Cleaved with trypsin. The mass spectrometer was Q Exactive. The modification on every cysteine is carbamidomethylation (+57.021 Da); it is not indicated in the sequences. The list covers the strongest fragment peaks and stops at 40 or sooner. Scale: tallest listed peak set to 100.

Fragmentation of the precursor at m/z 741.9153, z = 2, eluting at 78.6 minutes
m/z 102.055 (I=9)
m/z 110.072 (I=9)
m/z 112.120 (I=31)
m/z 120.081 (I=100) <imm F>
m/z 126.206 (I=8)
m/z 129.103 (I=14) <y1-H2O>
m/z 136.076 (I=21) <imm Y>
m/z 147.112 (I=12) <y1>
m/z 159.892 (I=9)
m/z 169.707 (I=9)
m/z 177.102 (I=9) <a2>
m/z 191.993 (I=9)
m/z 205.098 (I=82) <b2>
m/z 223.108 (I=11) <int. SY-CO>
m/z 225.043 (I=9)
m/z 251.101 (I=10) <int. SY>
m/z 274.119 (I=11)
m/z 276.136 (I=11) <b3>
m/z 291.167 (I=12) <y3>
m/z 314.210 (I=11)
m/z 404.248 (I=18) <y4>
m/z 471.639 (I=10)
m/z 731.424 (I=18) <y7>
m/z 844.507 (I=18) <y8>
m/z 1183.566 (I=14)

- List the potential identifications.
  - FGASYIIDVLLGSK [confident]

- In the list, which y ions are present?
  y1, y3, y4, y7 and y8.

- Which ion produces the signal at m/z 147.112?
  At m/z 147.112 the ion is y1, which denotes the last residue (K), charge 1+.